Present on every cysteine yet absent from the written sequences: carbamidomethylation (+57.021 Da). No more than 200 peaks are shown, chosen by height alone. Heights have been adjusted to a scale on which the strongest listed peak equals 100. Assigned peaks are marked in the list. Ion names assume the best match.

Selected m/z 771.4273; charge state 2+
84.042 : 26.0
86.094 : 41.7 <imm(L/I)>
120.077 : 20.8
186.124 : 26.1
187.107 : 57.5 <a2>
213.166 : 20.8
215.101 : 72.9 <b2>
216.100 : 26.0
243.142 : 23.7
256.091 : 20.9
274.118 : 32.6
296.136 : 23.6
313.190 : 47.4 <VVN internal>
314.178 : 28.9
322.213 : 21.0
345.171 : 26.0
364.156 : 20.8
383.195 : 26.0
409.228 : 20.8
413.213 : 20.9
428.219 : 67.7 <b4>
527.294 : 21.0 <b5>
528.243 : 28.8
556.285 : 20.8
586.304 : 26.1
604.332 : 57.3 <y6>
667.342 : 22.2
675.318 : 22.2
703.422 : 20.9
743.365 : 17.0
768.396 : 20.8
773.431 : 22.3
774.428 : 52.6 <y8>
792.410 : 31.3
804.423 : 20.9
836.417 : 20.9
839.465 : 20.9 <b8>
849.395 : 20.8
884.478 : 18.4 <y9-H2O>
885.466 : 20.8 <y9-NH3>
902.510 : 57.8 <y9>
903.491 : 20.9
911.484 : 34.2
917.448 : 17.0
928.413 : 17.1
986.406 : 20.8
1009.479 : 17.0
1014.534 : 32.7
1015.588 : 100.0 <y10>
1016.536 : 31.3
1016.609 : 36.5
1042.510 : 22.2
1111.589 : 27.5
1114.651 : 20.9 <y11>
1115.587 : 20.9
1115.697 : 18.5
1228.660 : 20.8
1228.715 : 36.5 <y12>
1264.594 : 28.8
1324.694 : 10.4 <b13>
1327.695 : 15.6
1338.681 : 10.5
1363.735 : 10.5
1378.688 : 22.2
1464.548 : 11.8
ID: DVVNVLQAVGESLAK (confidence 0.99)
PTMs: none
Elemental formula: C67H116N18O23
Theoretical neutral mass: 1540.8461 Da
Mass error: -3.9 ppm
Explained intensity: 39%
Protein: GRIP and coiled-coil domain-containing protein 2 (GCC2, Q8IWJ2)
Location: 778-792
Neutral mass: 1540.840 Da
Order not fixed by the main ion series: D1-V2, G10-L13, A14-K15

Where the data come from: Sample organism: Homo sapiens. The digestion used trypsin. The instrument was TripleTOF 5600.